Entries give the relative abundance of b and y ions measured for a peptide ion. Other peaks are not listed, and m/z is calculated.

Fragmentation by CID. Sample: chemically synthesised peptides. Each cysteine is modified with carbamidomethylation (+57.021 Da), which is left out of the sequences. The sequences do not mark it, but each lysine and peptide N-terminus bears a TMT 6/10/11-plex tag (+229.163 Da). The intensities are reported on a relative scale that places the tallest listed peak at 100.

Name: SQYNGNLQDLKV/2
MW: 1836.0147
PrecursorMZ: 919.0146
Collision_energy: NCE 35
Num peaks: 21
317.2022 5 b1
445.2608 13 b2
475.3441 19 y2
588.4282 97 y3
608.3242 13 b3
703.4551 18 y4
722.3671 19 b4
779.3885 7 b5
831.5137 14 y5
860.4752 66 b11^2
893.4315 18 b6
944.5978 10 y6
1006.5155 14 b7
1058.6407 5 y7
1115.6622 18 y8
1134.5741 18 b8
1229.7051 17 y9
1249.6011 100 b9
1362.6851 16 b10
1392.7684 11 y10
1520.8270 4 y11

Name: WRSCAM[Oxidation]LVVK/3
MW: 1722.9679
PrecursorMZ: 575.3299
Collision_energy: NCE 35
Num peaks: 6
376.2757 60 y1
475.3441 100 y2
519.2465 60 b6^2
625.3228 60 b8^2
674.8570 20 b9^2
687.4966 20 y4

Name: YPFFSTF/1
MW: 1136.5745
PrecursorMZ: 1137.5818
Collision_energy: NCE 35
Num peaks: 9
393.2336 77 b1
490.2863 9 b2
501.2344 3 y4
637.3547 50 b3
648.3028 1 y5
745.3555 90 y6
784.4232 100 b4
871.4551 86 b5
972.5028 79 b6

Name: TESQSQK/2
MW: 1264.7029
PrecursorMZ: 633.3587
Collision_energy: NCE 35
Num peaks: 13
331.2179 37 b1
360.2161 2 y4^2
376.2757 34 y1
460.2605 90 b2
504.3343 36 y2
547.2925 42 b3
591.3663 53 y3
675.3511 17 b4
719.4249 25 y4
762.3831 19 b5
806.4570 100 y5
890.4417 32 b6
935.4995 54 y6

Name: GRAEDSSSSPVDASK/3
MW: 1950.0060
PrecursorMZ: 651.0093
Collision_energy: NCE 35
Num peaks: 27
222.1500 2 b2^2
322.1899 10 b4^2
374.7238 5 y5^2
376.2757 24 y1
379.7034 67 b5^2
423.2194 26 b6^2
443.2928 5 b2
463.3078 38 y2
466.7661 10 y7^2
510.2822 10 y8^2
514.3299 7 b3
534.3448 100 y3
553.7982 50 y9^2
597.3142 90 y10^2
602.2938 43 b10^2
643.3725 14 b4
709.3415 88 b12^2
719.3489 2 y12^2
744.8600 17 b13^2
748.4402 17 y5
758.3994 7 b5
788.3760 10 b14^2
845.4930 29 y6
932.5250 5 y7
1019.5571 5 y8
1106.5891 14 y9
1193.6211 17 y10